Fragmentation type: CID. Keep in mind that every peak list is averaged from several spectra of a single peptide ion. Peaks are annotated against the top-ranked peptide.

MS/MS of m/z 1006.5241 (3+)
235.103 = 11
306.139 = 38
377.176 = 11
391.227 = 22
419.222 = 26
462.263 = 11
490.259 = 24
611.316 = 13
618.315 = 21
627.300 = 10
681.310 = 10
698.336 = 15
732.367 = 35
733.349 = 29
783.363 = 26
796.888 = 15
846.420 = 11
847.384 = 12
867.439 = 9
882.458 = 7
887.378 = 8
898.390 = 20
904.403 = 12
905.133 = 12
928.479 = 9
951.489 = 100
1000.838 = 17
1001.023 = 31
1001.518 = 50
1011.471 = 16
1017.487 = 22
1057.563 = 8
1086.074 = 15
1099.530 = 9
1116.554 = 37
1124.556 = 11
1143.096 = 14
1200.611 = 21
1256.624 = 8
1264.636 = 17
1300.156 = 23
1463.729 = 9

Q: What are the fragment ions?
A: y17²⁺ = 951.489 | y18²⁺+i = 1001.518 | b3 = 306.139 | b11 = 1116.554 | y13²⁺ = 732.367 | y18²⁺ = 1001.023 | b4 = 419.222 | y7 = 783.363 | b5 = 490.259 | y24²⁺ = 1300.156 | a4 = 391.227 | b10 = 1017.487 | b6 = 618.315 | y22²⁺ = 1200.611 | y8 = 898.390 | y23²⁺ = 1264.636 | prec-NH3³⁺ = 1000.838 | y9 = 1011.471 | y14²⁺ = 796.888 | y20²⁺ = 1086.074 | y21²⁺ = 1143.096 | y5 = 611.316 | b8 = 847.384 | b9 = 904.403 | y15²⁺ = 846.420 | y10 = 1124.556 | a5 = 462.263 | b2 = 235.103 | y26³⁺ = 928.479 | b11-NH3 = 1099.530 | y13 = 1463.729 | y19²⁺ = 1057.563 | b9-NH3 = 887.378

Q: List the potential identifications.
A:
  YAAIAQDNGLVPIVEPEILLDGDHGIER (0.99)